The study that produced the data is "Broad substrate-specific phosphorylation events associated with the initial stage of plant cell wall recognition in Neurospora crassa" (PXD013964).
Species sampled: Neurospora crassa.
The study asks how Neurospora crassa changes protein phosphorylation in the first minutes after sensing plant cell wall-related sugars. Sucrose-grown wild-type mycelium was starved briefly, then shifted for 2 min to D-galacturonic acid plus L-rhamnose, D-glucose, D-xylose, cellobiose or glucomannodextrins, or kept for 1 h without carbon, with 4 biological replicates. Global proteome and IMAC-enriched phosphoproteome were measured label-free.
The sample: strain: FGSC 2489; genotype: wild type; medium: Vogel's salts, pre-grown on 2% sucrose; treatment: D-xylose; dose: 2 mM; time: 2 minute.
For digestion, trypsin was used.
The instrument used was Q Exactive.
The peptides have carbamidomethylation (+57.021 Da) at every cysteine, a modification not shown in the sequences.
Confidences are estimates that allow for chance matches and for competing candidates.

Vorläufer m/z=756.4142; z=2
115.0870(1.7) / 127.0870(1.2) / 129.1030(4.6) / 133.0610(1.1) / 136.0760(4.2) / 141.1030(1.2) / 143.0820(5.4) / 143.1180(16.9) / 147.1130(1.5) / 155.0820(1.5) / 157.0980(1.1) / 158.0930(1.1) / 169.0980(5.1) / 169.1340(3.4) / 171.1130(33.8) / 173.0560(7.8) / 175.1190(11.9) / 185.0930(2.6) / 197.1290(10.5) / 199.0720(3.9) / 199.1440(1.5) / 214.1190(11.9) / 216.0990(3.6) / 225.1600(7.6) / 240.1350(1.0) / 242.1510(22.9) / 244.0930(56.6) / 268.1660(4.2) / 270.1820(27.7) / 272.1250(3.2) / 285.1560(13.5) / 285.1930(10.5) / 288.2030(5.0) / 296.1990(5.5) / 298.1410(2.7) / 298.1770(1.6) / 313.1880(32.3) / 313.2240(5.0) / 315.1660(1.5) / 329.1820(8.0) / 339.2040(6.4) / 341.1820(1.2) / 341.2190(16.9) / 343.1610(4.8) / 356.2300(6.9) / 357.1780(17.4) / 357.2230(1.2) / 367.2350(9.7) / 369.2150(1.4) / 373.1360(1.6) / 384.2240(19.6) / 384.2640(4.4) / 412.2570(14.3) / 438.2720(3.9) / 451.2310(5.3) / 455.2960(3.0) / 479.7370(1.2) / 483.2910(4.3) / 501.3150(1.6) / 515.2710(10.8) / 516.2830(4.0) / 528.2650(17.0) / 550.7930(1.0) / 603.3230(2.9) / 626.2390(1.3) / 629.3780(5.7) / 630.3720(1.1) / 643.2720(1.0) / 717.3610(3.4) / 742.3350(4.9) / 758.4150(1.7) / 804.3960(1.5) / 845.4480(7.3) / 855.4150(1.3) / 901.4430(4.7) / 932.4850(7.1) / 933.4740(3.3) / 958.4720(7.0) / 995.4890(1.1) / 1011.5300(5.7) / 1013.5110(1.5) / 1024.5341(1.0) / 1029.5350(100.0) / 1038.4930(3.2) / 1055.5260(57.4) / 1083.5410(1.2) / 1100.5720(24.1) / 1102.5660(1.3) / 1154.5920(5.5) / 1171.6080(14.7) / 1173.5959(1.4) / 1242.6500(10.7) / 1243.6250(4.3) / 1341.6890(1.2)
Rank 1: AVVAAAPSSEQNVIR, near certain, 99%
Modifications: none
Formula: C64H110N20O22
Mass error: +2.3 ppm
Explained intensity: 54%
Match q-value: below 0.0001
Organism: Neurospora crassa
Measured neutral mass: 1510.814 Da
Order not shown by the fragments: A1-V2, N12-V13
Fragment annotation: 115.0870 (int AA-CO), 141.1030 (int AP-CO), 143.0820 (int AA), 143.1180 (a2), 157.0980 (int PS-CO), 158.0930 (y1-NH3), 169.0980 (int AP), 171.1130 (b2), 175.1190 (y1), 185.0930 (int PS), 199.1440 (int VV), 214.1190 (int NV), 240.1350 (int AAP), 242.1510 (int VAA), 270.1820 (b3), 272.1250 (int PSS), 288.2030 (y2), 313.1880 (int VAAA), 313.2240 (a4), 341.2190 (b4), 343.1610 (int APSS), 384.2640 (a5), 412.2570 (b5), 455.2960 (a6), 483.2910 (b6), 501.3150 (y4), 515.2710 (y9 2+), 550.7930 (y10 2+), 629.3780 (y5), 643.2720 (int PSSEQN), 758.4150 (y6), 845.4480 (y7), 932.4850 (y8), 1029.5350 (y9), 1083.5410 (y10-NH3), 1100.5720 (y10), 1154.5920 (y11-NH3), 1171.6080 (y11), 1242.6500 (y12)